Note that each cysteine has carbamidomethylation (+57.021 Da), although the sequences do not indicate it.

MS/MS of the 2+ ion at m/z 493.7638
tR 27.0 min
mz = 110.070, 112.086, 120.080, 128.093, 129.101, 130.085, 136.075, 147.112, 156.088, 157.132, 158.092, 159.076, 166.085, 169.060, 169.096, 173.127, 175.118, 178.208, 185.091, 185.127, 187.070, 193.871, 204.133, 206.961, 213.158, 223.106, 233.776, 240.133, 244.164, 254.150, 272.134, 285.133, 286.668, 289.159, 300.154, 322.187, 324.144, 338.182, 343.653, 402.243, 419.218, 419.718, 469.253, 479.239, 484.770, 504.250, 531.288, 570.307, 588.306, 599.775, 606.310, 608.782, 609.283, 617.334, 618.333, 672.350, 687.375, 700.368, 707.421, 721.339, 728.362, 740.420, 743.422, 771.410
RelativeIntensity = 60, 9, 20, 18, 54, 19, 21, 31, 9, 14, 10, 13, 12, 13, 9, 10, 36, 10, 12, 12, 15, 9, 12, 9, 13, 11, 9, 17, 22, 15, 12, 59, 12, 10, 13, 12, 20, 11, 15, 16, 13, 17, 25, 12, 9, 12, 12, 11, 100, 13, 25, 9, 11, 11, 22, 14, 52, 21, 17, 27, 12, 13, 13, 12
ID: EGIVGEINR [99%]
PTMs: none
Molecular formula: C41H71N13O15
Mass error: -6.3 ppm
Explained intensity: 26%
Bond coverage: 7 of 8
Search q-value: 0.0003
Protein match: Limiting CO2-inducible protein B/C beta carbonyic anhydrase domain-containing protein (Fjoh_4839, A5FAD5)
Precursor neutral mass: 985.513 Da
Order not shown by the fragments: E1-G2
Explained peaks:
- y5, 588.306
- y6, 687.375
- y1, 175.118
- y3, 402.243
- b2, 187.070
- b3, 300.154
- a2, 159.076
- b2-H2O, 169.060
- y4, 531.288
- y2-NH3, 272.134
- y1-NH3, 158.092
- y2, 289.159
- R-NH3 immonium, 112.086

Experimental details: Species of origin: Flavobacterium johnsoniae UW101. Experimental condition: strain: UW101; material: soluble fraction; extract: SDS-PAGE gel bands, trypsin digest. Enzymatic digestion was performed using trypsin. The mass spectrometer was Orbitrap Fusion Lumos.